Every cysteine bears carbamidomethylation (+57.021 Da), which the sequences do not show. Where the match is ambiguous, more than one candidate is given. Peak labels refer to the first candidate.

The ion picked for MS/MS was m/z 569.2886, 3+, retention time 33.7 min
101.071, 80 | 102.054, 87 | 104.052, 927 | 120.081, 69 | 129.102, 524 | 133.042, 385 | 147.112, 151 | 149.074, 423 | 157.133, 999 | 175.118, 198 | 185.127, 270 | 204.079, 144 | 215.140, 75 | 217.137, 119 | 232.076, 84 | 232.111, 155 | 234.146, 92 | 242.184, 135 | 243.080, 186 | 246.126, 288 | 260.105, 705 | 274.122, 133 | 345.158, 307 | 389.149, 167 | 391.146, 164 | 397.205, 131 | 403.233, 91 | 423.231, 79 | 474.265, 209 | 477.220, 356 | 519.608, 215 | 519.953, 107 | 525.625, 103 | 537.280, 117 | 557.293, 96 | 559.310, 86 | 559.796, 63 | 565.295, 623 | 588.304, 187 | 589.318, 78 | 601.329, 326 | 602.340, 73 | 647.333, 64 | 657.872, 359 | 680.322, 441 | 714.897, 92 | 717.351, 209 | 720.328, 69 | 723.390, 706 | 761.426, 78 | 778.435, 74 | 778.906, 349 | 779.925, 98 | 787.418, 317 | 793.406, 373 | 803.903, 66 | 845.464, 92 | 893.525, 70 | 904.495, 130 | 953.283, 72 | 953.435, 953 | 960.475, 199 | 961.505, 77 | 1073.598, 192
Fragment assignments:
| m/z | ion |
|---|---|
| 175.118 | y1+ +R |
| 403.233 | y3+ +ID |
| 474.265 | y4+ +A |
| 588.304 | y5+ +N |
| 717.351 | y6+ +E |
| 423.231 | y7++ +K |
| 960.475 | y8+ +D |
| 537.280 | y9++ +L |
| 601.329 | y10++ +K |
| 657.872 | y11++ +L |
| 723.390 | y12++ +M |
| 787.418 | y13++ +Q |
| 260.105 | b2+ +MQ |
| 391.146 | b3+ +M |
| 778.906 | y13-NH3++ |
| 243.080 | b2-NH3+ |
| 232.111 | a2+ |
| 101.071 | Imm-Q |
| 102.054 | Imm-E |
| 104.052 | Imm-M |
ID: MQMLKLDKENAIDR with an M+1 precursor [very likely, 90%]
Molecular formula: C71H125N21O23S2
Explained intensity: 38%
Measured neutral mass: 1704.844 Da (M+1 peak)

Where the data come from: Sample source (organism): Homo sapiens. Proteolysis was carried out with trypsin. Fragmentation was done with HCD.